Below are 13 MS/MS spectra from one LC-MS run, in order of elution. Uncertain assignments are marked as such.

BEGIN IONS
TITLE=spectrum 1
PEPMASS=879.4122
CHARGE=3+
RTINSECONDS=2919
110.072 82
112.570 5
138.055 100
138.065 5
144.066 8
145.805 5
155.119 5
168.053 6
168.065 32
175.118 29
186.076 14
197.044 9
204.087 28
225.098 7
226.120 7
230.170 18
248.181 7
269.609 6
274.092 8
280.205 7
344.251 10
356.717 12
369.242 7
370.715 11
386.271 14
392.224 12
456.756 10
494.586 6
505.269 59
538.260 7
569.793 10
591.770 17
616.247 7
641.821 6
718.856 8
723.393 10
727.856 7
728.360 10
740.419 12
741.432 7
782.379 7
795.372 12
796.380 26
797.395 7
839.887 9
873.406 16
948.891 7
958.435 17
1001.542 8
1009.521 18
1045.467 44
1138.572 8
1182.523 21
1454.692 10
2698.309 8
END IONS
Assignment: (tmt)-RPGAEPGN(deam)EGSTAHSYNQYSQR
Match confidence: high, 90%
Fragment assignments: 175.118 -> y1 | 795.372 -> y6 | 958.435 -> y7 | 1045.467 -> y8 | 1182.523 -> y9 | 591.770 -> y9++ | 948.891 -> y17++ | 386.271 -> b1 | 740.419 -> b5 | 370.715 -> b5++ | 1009.521 -> b8 | 505.269 -> b8++ | 1138.572 -> b9 | 569.793 -> b9++ | 641.821 -> b11++ | 1454.692 -> b13 | 727.856 -> b13++ | 796.380 -> b14++ | 839.887 -> b15++ | 723.393 -> b5-NH3 | 718.856 -> b13-H2O++ | 873.406 -> precursor-H2O+++ | 225.098 -> internal HS | 110.072 -> H immonium | 230.170 -> tag ion | 728.360 -> b13++ M+1

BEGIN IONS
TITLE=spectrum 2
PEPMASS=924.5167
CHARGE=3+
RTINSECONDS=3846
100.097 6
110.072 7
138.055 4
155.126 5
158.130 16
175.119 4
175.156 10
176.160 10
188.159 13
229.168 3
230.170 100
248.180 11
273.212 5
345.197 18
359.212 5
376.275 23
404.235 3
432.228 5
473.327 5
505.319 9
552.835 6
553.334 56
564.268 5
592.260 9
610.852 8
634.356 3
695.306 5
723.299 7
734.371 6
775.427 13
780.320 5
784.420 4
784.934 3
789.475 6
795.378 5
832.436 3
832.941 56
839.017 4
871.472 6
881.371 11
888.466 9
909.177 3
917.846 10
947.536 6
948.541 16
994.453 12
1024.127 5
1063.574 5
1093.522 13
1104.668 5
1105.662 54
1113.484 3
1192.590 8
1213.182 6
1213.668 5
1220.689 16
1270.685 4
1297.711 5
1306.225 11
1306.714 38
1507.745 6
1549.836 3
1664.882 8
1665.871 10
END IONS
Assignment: (tmt)-DSC(cam)MGTLVVK(tmt)N(deam)GGK(tmt)EEK(tmt) picked at isotope +2
Match confidence: high, 90%
Fragment assignments: 376.275 -> y1 | 505.319 -> y2 | 634.356 -> y3 | 1105.662 -> y6 | 553.334 -> y6++ | 1220.689 -> y7 | 610.852 -> y7++ | 789.475 -> y8++ | 839.017 -> y9++ | 1024.127 -> y13++ | 1213.182 -> y16++ | 345.197 -> b1 | 432.228 -> b2 | 592.260 -> b3 | 723.299 -> b4 | 780.320 -> b5 | 881.371 -> b6 | 994.453 -> b7 | 1093.522 -> b8 | 1192.590 -> b9 | 1549.836 -> b10 | 775.427 -> b10++ | 1664.882 -> b11 | 832.941 -> b11++ | 404.235 -> a2 | 564.268 -> a3 | 695.306 -> a4 | 917.846 -> precursor-H2O+++ | 230.170 -> tag ion

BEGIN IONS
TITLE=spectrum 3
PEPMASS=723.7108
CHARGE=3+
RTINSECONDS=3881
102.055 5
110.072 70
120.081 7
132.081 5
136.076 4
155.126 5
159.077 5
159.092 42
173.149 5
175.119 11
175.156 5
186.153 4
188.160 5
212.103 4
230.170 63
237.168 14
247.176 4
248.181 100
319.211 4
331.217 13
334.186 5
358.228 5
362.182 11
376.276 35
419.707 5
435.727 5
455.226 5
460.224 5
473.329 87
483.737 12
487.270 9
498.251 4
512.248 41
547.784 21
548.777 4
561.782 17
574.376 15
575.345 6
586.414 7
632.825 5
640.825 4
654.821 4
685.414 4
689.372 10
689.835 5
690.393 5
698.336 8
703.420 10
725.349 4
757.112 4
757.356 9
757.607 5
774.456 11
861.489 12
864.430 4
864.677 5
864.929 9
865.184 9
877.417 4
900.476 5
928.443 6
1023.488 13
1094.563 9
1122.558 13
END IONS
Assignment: (tmt)-Q(-nh3)IHC(cam)SAGGVWSAETPK(tmt)
Match confidence: very low, 25%
Other contenders: another sequence or form (moderate, 75%)
Fragment assignments: 376.276 -> y1 | 473.329 -> y2 | 237.168 -> y2++ | 574.376 -> y3 | 703.420 -> y4 | 774.456 -> y5 | 861.489 -> y6 | 419.707 -> b5++ | 455.226 -> b6++ | 483.737 -> b7++ | 1023.488 -> b8 | 512.248 -> b8++ | 1122.558 -> b9 | 561.782 -> b9++ | 654.821 -> b10++ | 698.336 -> b11++ | 685.414 -> y4-H2O | 725.349 -> b12-NH3++ | 1094.563 -> a9 | 159.077 -> internal SA | 102.055 -> E immonium | 110.072 -> H immonium | 159.092 -> W immonium | 230.170 -> tag ion

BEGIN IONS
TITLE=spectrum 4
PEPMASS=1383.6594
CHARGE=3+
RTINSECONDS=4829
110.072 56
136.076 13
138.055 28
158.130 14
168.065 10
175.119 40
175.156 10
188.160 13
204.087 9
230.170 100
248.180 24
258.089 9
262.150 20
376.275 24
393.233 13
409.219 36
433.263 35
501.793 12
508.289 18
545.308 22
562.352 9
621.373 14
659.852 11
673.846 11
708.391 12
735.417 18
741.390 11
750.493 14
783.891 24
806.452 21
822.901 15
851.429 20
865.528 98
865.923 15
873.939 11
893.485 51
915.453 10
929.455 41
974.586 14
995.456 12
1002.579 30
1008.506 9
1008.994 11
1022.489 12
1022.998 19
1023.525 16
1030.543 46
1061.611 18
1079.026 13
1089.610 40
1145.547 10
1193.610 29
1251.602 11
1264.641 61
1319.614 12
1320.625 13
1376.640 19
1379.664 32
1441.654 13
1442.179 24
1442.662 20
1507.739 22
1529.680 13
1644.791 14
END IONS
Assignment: (tmt)-YK(tmt)DHSPC(cam)YGYQWLSEEHQDAYHSANLVFSR picked at isotope +3
Match confidence: very high, 99%
Fragment assignments: 175.119 -> y1 | 262.150 -> y2 | 409.219 -> y3 | 508.289 -> y4 | 621.373 -> y5 | 735.417 -> y6 | 806.452 -> y7 | 893.485 -> y8 | 1030.543 -> y9 | 1193.610 -> y10 | 1264.641 -> y11 | 1379.664 -> y12 | 1507.739 -> y13 | 1644.791 -> y14 | 822.901 -> y14++ | 995.456 -> y17++ | 393.233 -> b1 | 750.493 -> b2 | 865.528 -> b3 | 433.263 -> b3++ | 1002.579 -> b4 | 501.793 -> b4++ | 1089.610 -> b5 | 545.308 -> b5++ | 673.846 -> b7++ | 783.891 -> b9++ | 929.455 -> b11++ | 1022.489 -> b12++ | 1079.026 -> b13++ | 1251.602 -> b16++ | 1441.654 -> b19++ | 974.586 -> a4 | 1061.611 -> a5 | 1376.640 -> precursor-H2O+++ | 258.089 -> internal PC(cam) | 110.072 -> H immonium | 136.076 -> Y immonium | 230.170 -> tag ion | 1022.998 -> b12++ M+1

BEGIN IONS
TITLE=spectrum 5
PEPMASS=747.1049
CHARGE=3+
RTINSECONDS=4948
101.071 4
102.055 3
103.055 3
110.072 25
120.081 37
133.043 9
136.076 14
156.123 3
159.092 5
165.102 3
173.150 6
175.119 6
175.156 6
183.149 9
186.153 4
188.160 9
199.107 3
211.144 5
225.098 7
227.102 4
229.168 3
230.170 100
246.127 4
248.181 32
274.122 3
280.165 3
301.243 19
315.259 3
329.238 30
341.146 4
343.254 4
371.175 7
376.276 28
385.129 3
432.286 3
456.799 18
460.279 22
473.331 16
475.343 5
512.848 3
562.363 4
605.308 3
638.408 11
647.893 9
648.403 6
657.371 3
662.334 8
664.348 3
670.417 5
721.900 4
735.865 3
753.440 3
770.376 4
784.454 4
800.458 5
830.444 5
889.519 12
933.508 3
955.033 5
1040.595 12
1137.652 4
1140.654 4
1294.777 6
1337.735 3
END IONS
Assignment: (tmt)-VMPIC(cam)LPSK(tmt)DYVK(tmt) picked at isotope +2
Match confidence: very high, 99%
Fragment assignments: 376.276 -> y1 | 475.343 -> y2 | 638.408 -> y3 | 753.440 -> y4 | 1294.777 -> y7 | 647.893 -> y7++ | 784.454 -> y9++ | 889.519 -> y11++ | 955.033 -> y12++ | 329.238 -> b1 | 460.279 -> b2 | 670.417 -> b4 | 830.444 -> b5 | 1040.595 -> b7 | 800.458 -> b10++ | 301.243 -> a1 | 432.286 -> a2 | 371.175 -> internal PIC(cam) | 133.043 -> C(cam) immonium | 136.076 -> Y immonium | 230.170 -> tag ion

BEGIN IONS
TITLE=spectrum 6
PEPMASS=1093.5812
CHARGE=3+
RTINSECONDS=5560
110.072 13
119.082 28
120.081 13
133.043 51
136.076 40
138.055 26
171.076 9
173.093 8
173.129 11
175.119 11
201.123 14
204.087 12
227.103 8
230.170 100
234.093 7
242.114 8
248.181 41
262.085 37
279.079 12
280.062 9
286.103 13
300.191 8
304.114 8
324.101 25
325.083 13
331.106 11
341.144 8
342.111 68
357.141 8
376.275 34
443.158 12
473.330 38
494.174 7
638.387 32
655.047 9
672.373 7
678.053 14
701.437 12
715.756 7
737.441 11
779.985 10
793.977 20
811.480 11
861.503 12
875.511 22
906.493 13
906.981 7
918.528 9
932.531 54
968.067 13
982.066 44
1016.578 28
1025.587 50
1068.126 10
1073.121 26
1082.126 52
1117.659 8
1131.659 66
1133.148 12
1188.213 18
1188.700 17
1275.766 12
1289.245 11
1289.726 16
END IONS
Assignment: TVDK(tmt)STGK(tmt)PTLYNVSLVLSDTASTC(cam)Y
Match confidence: very high, 99%
Fragment assignments: 342.111 -> y2 | 443.158 -> y3 | 201.123 -> b2 | 1275.766 -> b8 | 638.387 -> b8++ | 737.441 -> b10++ | 793.977 -> b11++ | 875.511 -> b12++ | 932.531 -> b13++ | 982.066 -> b14++ | 1025.587 -> b15++ | 1082.126 -> b16++ | 1131.659 -> b17++ | 1188.213 -> b18++ | 1289.245 -> b20++ | 324.101 -> y2-H2O | 1016.578 -> b15-H2O++ | 1073.121 -> b16-H2O++ | 173.129 -> a2 | 173.093 -> internal TA | 234.093 -> internal TC(cam)-CO | 262.085 -> internal TC(cam) | 286.103 -> internal SDT-H2O | 300.191 -> internal VSL | 304.114 -> internal SDT | 133.043 -> C(cam) immonium | 136.076 -> Y immonium | 230.170 -> tag ion

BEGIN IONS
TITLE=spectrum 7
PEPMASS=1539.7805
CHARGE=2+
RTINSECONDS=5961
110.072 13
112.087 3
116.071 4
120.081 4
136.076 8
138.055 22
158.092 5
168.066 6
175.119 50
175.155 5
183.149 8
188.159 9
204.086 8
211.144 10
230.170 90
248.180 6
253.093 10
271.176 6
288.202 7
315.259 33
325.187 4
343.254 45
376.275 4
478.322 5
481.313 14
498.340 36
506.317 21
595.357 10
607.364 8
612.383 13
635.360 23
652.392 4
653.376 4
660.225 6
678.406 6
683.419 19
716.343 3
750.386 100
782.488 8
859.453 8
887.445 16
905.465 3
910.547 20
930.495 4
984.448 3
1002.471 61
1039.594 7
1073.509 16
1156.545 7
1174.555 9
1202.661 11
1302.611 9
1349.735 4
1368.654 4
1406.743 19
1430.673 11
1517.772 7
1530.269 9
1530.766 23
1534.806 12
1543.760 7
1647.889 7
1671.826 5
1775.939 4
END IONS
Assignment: (tmt)-IYEDHDATQQLQGFYEQVANPLLR picked at isotope +1
Match confidence: very high, 99%
Fragment assignments: 175.119 -> y1 | 288.202 -> y2 | 498.340 -> y4 | 612.383 -> y5 | 683.419 -> y6 | 782.488 -> y7 | 910.547 -> y8 | 1039.594 -> y9 | 1202.661 -> y10 | 1406.743 -> y12 | 1534.806 -> y13 | 1647.889 -> y14 | 1775.939 -> y15 | 343.254 -> b1 | 506.317 -> b2 | 635.360 -> b3 | 750.386 -> b4 | 887.445 -> b5 | 1002.471 -> b6 | 1073.509 -> b7 | 1174.555 -> b8 | 1302.611 -> b9 | 1430.673 -> b10 | 1543.760 -> b11 | 1671.826 -> b12 | 158.092 -> y1-NH3 | 271.176 -> y2-NH3 | 481.313 -> y4-NH3 | 595.357 -> y5-NH3 | 1517.772 -> y13-NH3 | 1156.545 -> b8-H2O | 315.259 -> a1 | 478.322 -> a2 | 607.364 -> a3 | 859.453 -> a5 | 1530.269 -> precursor-H2O++ | 1530.766 -> precursor-NH3++ | 183.149 -> internal PL-CO | 211.144 -> internal PL | 253.093 -> internal DH | 325.187 -> internal NPL | 110.072 -> H immonium | 112.087 -> R-NH3 immonium | 120.081 -> F immonium | 136.076 -> Y immonium | 230.170 -> tag ion

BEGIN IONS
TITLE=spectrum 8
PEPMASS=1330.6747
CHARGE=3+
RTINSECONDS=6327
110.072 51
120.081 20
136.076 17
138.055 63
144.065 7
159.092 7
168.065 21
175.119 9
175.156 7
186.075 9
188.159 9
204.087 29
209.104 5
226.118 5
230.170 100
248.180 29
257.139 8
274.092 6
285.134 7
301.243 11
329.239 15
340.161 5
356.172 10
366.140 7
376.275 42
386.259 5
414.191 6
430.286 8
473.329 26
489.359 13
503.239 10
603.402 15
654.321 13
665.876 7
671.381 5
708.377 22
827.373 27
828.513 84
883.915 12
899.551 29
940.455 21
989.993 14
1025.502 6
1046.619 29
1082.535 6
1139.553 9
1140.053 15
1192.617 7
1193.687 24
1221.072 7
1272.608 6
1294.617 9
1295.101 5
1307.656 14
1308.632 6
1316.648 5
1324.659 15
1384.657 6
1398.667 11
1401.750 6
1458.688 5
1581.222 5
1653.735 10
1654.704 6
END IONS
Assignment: (tmt)-VTYDVNRDDAC(cam)DLLVANNYFAHFFAPQNLK(tmt) picked at isotope +1
Match confidence: very high, 99%
Fragment assignments: 376.275 -> y1 | 489.359 -> y2 | 603.402 -> y3 | 828.513 -> y5 | 899.551 -> y6 | 1046.619 -> y7 | 1193.687 -> y8 | 665.876 -> y9++ | 329.239 -> b1 | 430.286 -> b2 | 708.377 -> b4 | 1192.617 -> b8 | 654.321 -> b9++ | 1653.735 -> b12 | 827.373 -> b12++ | 883.915 -> b13++ | 940.455 -> b14++ | 989.993 -> b15++ | 1025.502 -> b16++ | 1082.535 -> b17++ | 1139.553 -> b18++ | 1221.072 -> b19++ | 1294.617 -> b20++ | 1398.667 -> b22++ | 301.243 -> a1 | 1324.659 -> precursor-NH3+++ | 209.104 -> internal AH | 226.118 -> internal PQ | 257.139 -> internal HF-CO | 285.134 -> internal HF | 340.161 -> internal PQN | 356.172 -> internal FAH | 503.239 -> internal FAHF | 110.072 -> H immonium | 120.081 -> F immonium | 136.076 -> Y immonium | 230.170 -> tag ion | 1140.053 -> b18++ M+1

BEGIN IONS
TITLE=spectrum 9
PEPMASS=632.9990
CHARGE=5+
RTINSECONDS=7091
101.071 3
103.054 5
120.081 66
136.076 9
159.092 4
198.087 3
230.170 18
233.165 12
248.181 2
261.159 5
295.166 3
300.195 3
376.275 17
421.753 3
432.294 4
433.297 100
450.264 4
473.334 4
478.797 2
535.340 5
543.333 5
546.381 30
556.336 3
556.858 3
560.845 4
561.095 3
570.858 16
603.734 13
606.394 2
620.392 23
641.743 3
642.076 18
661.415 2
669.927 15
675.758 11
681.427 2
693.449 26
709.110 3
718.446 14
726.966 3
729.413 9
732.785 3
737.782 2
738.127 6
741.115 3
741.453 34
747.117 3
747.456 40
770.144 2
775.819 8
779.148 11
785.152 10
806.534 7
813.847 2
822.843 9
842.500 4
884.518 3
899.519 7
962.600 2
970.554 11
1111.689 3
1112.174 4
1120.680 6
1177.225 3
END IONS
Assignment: (tmt)-VNRPFLIAVVLK(tmt)DTQSIIFLGK(tmt) picked at isotope +2
Match confidence: very high, 99%
Fragment assignments: 376.275 -> y1 | 433.297 -> y2 | 546.381 -> y3 | 693.449 -> y4 | 806.534 -> y5 | 300.195 -> b3++ | 478.797 -> b6++ | 535.340 -> b7++ | 570.858 -> b8++ | 620.392 -> b9++ | 669.927 -> b10++ | 603.734 -> b12+++ | 642.076 -> b13+++ | 675.758 -> b14+++ | 718.446 -> b15+++ | 1120.680 -> b16++ | 747.456 -> b16+++ | 1177.225 -> b17++ | 785.152 -> b17+++ | 822.843 -> b18+++ | 661.415 -> b10-NH3++ | 1112.174 -> b16-NH3++ | 233.165 -> internal FL-CO | 261.159 -> internal FL | 101.071 -> Q immonium | 120.081 -> F immonium | 230.170 -> tag ion

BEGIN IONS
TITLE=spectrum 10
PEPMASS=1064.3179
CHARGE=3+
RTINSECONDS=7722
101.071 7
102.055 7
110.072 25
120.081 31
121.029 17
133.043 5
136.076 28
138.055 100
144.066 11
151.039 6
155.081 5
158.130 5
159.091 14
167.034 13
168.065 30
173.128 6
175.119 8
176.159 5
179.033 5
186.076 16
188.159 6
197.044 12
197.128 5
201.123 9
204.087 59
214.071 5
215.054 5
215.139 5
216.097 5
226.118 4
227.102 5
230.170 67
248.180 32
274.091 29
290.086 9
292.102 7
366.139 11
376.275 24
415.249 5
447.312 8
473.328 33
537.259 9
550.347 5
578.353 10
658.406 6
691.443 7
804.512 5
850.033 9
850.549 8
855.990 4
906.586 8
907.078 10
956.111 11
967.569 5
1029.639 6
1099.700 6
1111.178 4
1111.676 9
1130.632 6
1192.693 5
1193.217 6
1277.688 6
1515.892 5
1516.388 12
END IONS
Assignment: (tmt)-GQVLK(tmt)DLK(tmt)ELVFYYLIMAK(tmt) picked at isotope +3
Match confidence: very high, 99%
Fragment assignments: 376.275 -> y1 | 447.312 -> y2 | 578.353 -> y3 | 691.443 -> y4 | 804.512 -> y5 | 967.569 -> y6 | 1130.632 -> y7 | 415.249 -> b2 | 1099.700 -> b6 | 550.347 -> b6++ | 850.033 -> b9++ | 906.586 -> b10++ | 956.111 -> b11++ | 1029.639 -> b12++ | 1111.178 -> b13++ | 1192.693 -> b14++ | 101.071 -> Q immonium | 102.055 -> E immonium | 120.081 -> F immonium | 136.076 -> Y immonium | 230.170 -> tag ion | 1111.676 -> b13++ M+1

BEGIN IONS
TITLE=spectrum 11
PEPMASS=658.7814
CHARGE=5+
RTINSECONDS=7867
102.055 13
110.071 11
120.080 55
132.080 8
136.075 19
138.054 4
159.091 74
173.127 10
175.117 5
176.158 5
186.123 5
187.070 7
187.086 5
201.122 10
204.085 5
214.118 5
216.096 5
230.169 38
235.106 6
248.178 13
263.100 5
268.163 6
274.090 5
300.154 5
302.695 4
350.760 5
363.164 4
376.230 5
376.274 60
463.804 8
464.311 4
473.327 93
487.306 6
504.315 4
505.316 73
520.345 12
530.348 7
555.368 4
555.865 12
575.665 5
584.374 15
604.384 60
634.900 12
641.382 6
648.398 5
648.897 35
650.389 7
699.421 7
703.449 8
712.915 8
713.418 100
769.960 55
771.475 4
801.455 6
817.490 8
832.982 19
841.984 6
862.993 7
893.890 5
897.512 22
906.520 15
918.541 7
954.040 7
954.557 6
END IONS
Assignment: (tmt)-LK(tmt)PELAGEELWSLLADFTNVVEK(tmt) picked at isotope +1
Match confidence: very high, 99%
Fragment assignments: 376.274 -> y1 | 505.316 -> y2 | 604.384 -> y3 | 302.695 -> y3++ | 703.449 -> y4 | 817.490 -> y5 | 918.541 -> y6 | 350.760 -> b2++ | 463.804 -> b4++ | 520.345 -> b5++ | 555.865 -> b6++ | 584.374 -> b7++ | 648.897 -> b8++ | 713.418 -> b9++ | 769.960 -> b10++ | 862.993 -> b11++ | 906.520 -> b12++ | 487.306 -> y2-H2O | 897.512 -> b12-H2O++ | 954.040 -> b13-H2O++ | 954.557 -> b13-NH3++ | 173.127 -> internal SL-CO | 186.123 -> internal NV-CO | 187.070 -> internal GE | 201.122 -> internal SL | 214.118 -> internal NV | 216.096 -> internal TN | 235.106 -> internal DF-CO | 263.100 -> internal DF | 300.154 -> internal LAD | 363.164 -> internal FTN | 102.055 -> E immonium | 120.080 -> F immonium | 159.091 -> W immonium | 230.169 -> tag ion

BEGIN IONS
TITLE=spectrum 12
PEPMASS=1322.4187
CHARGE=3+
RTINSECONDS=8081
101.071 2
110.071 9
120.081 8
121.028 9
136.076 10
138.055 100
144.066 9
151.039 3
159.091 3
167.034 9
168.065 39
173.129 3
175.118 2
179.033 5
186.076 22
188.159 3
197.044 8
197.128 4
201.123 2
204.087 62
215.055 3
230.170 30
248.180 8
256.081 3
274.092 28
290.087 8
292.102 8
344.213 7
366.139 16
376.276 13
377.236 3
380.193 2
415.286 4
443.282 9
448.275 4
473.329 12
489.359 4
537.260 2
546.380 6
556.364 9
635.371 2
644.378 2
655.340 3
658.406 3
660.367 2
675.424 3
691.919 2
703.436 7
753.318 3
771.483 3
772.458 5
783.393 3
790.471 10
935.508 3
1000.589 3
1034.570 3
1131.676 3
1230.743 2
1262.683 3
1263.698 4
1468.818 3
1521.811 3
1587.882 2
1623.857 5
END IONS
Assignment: (tmt)-NVIFSPLSISIALAFLSLGAHDHTVTEILEGLK(tmt) picked at isotope +1
Match confidence: high, 90%
Fragment assignments: 376.276 -> y1 | 489.359 -> y2 | 546.380 -> y3 | 675.424 -> y4 | 1131.676 -> y8 | 1230.743 -> y9 | 1587.882 -> y28++ | 344.213 -> b1 | 443.282 -> b2 | 556.364 -> b3 | 703.436 -> b4 | 790.471 -> b5 | 1000.589 -> b7 | 658.406 -> y4-NH3 | 771.483 -> y5-NH3 | 772.458 -> b5-H2O | 415.286 -> a2 | 110.071 -> H immonium | 120.081 -> F immonium | 230.170 -> tag ion

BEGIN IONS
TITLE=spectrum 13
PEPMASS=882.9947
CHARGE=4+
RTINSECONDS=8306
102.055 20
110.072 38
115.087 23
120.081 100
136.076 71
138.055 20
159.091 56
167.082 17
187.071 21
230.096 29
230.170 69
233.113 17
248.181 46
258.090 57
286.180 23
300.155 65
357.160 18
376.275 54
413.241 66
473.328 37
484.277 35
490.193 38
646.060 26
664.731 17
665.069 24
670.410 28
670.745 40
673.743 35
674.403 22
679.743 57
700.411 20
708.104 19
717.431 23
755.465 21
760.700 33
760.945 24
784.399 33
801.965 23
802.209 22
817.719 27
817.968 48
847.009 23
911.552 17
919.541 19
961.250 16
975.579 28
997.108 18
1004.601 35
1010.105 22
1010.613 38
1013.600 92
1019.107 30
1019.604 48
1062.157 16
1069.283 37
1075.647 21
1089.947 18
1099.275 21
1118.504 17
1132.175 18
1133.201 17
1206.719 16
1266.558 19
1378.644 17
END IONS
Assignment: (tmt)-ANRPFLVLIREVALNTIIFMGRVANPC(cam)VD picked at isotope +1
Match confidence: moderate, 75%
Other contenders: another sequence or form (very low, 25%)
Fragment assignments: 233.113 -> y2 | 490.193 -> y4 | 1118.504 -> y10 | 1378.644 -> y12 | 286.180 -> b3++ | 911.552 -> b14++ | 646.060 -> b15+++ | 1019.107 -> b16++ | 679.743 -> b16+++ | 1075.647 -> b17++ | 717.431 -> b17+++ | 1132.175 -> b18++ | 975.579 -> b24+++ | 1013.600 -> b25+++ | 1099.275 -> b27+++ | 1010.613 -> b7-NH3 | 1010.105 -> b16-H2O++ | 300.155 -> internal EVA | 357.160 -> internal PC(cam)V | 413.241 -> internal EVAL | 102.055 -> E immonium | 120.081 -> F immonium | 230.170 -> tag ion | 1019.604 -> b16++ M+1

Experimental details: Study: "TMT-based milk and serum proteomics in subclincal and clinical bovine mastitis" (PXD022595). The sample originates from Bos taurus. Conditions of this sample: material: serum. The proteins underwent trypsin digestion. Measured on Q Exactive.